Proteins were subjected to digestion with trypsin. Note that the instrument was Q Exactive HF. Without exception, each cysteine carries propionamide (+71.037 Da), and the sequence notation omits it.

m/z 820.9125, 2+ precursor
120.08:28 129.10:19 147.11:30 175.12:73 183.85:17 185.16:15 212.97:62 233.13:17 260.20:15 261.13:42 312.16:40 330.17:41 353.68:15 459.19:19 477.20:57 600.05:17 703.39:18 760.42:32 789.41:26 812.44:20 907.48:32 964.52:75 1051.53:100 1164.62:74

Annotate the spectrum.
| m/z | ion |
|---|---|
| 147.11 | y1 +K |
| 260.20 | y2 +L |
| 703.39 | y6 |
| 760.42 | y7 +G |
| 907.48 | y8 +F |
| 964.52 | y9 +G |
| 1051.53 | y10 +S |
| 1164.62 | y11 +L |
| 330.17 | b3 +DTL |
| 477.20 | b4 +M[Oxidation] |
| 129.10 | y1-H2O |
| 312.16 | b3-H2O |
| 459.19 | b4-H2O |
| 233.13 | int LM[Oxidation]-CO |
| 261.13 | int LM[Oxidation] |
| 120.08 | F immonium |

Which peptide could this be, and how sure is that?
DTLM[Oxidation]LSGFGSNEILK 0.99